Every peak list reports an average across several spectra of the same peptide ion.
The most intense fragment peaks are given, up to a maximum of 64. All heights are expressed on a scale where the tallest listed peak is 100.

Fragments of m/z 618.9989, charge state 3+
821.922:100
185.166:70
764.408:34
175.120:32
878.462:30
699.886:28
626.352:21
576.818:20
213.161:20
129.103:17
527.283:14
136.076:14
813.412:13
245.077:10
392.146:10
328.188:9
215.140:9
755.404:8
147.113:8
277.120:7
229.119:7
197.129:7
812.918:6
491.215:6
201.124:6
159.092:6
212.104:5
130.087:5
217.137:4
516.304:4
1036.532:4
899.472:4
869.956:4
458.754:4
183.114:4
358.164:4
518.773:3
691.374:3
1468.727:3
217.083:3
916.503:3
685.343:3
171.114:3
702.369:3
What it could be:
- VLDEFVVHTLGENARR (confidence 0.99)
Formula: C81H131N25O25
Calculated monoisotopic mass: 1853.9748 Da
Bonds covered: 11 of 15
Order not fixed by the main ion series: T9-L10, G11-E12, N13-R15
Fragment matches: 171.114 is internal LG, 175.120 is y1, 185.166 is a2, 197.129 is internal TL-H2O, 201.124 is internal LD-CO, 213.161 is b2, 215.140 is internal TL, 217.083 is internal DE-CO, 229.119 is internal LD, 245.077 is internal DE, 277.120 is internal EF, 328.188 is b3, 358.164 is internal LDE, 392.146 is internal DEF, 458.754 is y8++, 491.215 is internal DEFV, 516.304 is y4, 518.773 is y9-NH3++, 527.283 is y9++, 576.818 is y10++, 626.352 is y11++, 691.374 is y12-NH3++, 699.886 is y12++, 702.369 is y6, 755.404 is y13-H2O++, 764.408 is y13++, 812.918 is y14-H2O++, 813.412 is y14-NH3++, 821.922 is y14++, 869.956 is y15-NH3++, 878.462 is y15++, 899.472 is y8-NH3, 916.503 is y8, 1036.532 is y9-NH3

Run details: Species of origin: Escherichia coli. Fragmentation method: HCD.